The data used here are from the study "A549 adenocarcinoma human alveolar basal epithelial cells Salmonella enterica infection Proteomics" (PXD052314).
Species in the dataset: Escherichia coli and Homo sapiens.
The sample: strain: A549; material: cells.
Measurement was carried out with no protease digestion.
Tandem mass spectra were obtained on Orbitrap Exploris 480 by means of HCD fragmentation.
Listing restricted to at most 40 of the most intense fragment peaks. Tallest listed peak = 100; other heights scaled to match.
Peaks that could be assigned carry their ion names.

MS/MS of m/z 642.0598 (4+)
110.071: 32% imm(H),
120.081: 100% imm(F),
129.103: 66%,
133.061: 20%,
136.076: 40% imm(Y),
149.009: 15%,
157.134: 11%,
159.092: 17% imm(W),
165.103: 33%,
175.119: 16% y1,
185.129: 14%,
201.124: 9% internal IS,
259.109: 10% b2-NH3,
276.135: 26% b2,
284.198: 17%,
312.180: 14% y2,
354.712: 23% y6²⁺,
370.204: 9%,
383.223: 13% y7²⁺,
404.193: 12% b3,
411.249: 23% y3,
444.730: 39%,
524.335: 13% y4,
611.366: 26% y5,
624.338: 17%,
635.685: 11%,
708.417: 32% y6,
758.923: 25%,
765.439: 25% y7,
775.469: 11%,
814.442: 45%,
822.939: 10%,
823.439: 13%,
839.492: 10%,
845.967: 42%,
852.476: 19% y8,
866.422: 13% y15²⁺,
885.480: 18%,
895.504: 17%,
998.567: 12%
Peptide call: FQQMWISKQEYDESGPSIVHR
Confidence in the match: 0.99
PTMs: none | Formula: C114H169N31O35S | Monoisotopic mass: 2564.2118 Da | Mass error: -0.7 ppm | Explained intensity: 51% | Bonds covered: 11 of 20 | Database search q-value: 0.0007 | Observed mass: 2564.210 Da